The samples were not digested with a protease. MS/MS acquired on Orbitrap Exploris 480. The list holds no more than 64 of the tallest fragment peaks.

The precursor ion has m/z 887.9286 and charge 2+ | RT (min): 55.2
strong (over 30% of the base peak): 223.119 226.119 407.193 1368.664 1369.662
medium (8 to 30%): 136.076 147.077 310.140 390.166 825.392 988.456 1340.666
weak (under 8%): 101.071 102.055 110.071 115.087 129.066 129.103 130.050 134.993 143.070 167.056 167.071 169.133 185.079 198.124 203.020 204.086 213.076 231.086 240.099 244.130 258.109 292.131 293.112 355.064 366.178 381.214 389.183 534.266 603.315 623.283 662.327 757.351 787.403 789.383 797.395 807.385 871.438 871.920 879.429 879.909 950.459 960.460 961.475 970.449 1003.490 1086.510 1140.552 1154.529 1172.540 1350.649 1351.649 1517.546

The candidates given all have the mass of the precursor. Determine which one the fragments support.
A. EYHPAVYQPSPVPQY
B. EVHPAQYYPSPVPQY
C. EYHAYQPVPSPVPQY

Answer: B (EVHPAQYYPSPVPQY).

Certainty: 99%
Ion assignments: 310.14 is y2 | 407.19 is y3 | 603.32 is y5 | 787.40 is y7 | 950.46 is y8 | 366.18 is b3 | 534.27 is b5 | 662.33 is b6 | 825.39 is b7 | 988.46 is b8 | 1172.54 is b10 | 1368.66 is b12 | 797.40 is b14 2+ | 292.13 is y2-H2O | 293.11 is y2-NH3 | 389.18 is y3-H2O | 390.17 is y3-NH3 | 807.39 is b7-H2O | 970.45 is b8-H2O | 1154.53 is b10-H2O | 1350.65 is b12-H2O | 102.06 is a1 | 960.46 is a8 | 1340.67 is a12 | 198.12 is internal-PQ-CO | 226.12 is internal-PQ | 381.21 is internal-PSPV | 623.28 is internal-PAQYY | 101.07 is imm(Q) | 110.07 is imm(H) | 136.08 is imm(Y) | 1351.65 is b12-H2O M+1 | 1369.66 is b12 M+1